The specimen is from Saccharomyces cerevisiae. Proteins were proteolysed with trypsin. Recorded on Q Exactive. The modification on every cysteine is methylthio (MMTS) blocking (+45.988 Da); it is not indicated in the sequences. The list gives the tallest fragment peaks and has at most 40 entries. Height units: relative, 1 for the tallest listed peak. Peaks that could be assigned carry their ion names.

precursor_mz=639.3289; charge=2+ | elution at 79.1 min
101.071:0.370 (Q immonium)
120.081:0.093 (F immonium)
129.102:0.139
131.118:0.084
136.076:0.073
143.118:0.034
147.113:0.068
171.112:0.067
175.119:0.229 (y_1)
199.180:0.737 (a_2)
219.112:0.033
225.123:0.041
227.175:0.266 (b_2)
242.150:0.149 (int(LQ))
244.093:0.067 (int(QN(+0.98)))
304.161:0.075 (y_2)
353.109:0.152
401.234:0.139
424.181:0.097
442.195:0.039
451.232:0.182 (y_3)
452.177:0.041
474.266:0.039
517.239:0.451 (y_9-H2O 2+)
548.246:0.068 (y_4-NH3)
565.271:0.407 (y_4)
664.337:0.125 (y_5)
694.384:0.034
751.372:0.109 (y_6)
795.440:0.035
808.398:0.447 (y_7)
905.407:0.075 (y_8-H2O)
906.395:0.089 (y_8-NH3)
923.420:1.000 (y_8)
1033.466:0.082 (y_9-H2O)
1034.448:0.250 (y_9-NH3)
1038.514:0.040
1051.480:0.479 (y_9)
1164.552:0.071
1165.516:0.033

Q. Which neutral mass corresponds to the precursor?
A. Take the m/z, subtract 1.00728, multiply what remains by 2, and you get 1276.643 Da.

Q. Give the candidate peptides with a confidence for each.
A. ILQN(+0.98)GSVNFER (99%)